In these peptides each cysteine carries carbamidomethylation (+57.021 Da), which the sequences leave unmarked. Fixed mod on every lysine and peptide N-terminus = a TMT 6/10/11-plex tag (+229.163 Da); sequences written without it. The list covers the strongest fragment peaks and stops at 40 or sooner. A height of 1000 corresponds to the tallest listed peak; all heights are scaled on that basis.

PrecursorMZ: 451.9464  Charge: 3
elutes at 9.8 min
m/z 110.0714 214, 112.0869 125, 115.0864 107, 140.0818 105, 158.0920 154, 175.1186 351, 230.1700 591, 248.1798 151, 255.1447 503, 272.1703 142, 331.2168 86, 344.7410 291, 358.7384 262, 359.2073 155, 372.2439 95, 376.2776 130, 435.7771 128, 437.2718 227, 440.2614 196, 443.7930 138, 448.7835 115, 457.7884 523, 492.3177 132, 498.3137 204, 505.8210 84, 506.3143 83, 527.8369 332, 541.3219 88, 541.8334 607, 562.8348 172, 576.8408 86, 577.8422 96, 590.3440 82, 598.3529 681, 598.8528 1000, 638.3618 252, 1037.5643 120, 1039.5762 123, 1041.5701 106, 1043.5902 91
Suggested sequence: EKPTPAPR - 99%
Modifications: only the fixed ones
Formula: C55[13C]8H106N14[15N]2O16
Calculated mass: 1352.8182 Da
Mass error: -0.6 ppm
Share of listed intensity explained: 46%
Cleavages seen: 6 of 7
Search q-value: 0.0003
Protein match: NADH dehydrogenase [ubiquinone] 1 alpha subcomplex assembly factor 4 (NDUFAF4, E1C7K8)
Protein positions: 25-32
Measured neutral mass: 1352.817 Da
Residues the ladder does not order: P3-T4
Fragment assignments: [(112.09, "immonium R-NH3"), (158.09, "y1-NH3"), (175.12, "y1"), (230.17, "tag ion"), (255.14, "y2-NH3"), (272.17, "y2"), (331.22, "a1"), (358.74, "b2++"), (440.26, "y4"), (448.78, "b4-H2O++"), (457.79, "b4++"), (498.31, "y7++"), (506.31, "b5++"), (541.83, "b6++"), (638.36, "y6")]

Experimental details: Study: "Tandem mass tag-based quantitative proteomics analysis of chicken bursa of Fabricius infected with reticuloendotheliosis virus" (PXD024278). Derived from Gallus gallus. The study examines how reticuloendotheliosis virus infection changes the proteome of the chicken bursa of Fabricius over time. Uninfected control chickens were compared with chickens 7, 14, 21 and 28 days after intraperitoneal infection, three chickens per group, using TMT labelling with all groups pooled in each multiplexed set. The protease used was trypsin. Mass spectrometer Q Exactive Plus, fragmentation HCD.